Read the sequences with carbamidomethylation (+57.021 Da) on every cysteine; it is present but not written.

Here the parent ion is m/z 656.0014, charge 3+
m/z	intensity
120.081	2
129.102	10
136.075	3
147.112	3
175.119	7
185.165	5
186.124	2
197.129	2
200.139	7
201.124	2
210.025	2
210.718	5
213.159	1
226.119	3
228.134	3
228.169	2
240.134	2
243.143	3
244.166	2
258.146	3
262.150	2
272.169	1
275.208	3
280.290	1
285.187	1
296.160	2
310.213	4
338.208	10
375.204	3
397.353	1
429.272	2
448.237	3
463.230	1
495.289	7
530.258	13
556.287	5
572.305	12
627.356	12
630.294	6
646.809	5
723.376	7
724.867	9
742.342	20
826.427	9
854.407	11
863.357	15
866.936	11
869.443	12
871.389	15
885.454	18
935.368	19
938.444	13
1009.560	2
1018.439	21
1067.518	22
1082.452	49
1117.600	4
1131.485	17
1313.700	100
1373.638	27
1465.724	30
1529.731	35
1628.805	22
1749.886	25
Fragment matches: 147.112 -> y_1, 275.208 -> y_2, 495.289 -> y_4, 869.443 -> y_8, 1131.485 -> y_10, 630.294 -> y_11++, 1373.638 -> y_12, 1529.731 -> y_14, 1628.805 -> y_15, 338.208 -> b_3, 129.102 -> y_1-H2O, 1465.724 -> y_14-CH4SO, 197.129 -> a_2, 310.213 -> a_3, 136.075 -> immonium Y
Ranking:
- [Gln->pyro-Glu]-QLIVGVNKM[Oxidation]DSDTAGYKK	99%
Elemental formula: C85H140N22O29S
Monoisotopic mass: 1964.9877 Da
Bonds covered: 9 of 17
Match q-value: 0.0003
Neutral mass: 1964.982 Da

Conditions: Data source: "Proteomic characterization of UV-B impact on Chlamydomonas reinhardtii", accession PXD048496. Sampled organism(s): Chlamydomonas reinhardtii. Conditions of this sample: material: cells, membrane-enriched pellet; treatment: UV-B; time: 16 h; medium: High Salt Medium. Digestion enzyme: trypsin. Source instrument: Q Exactive HF.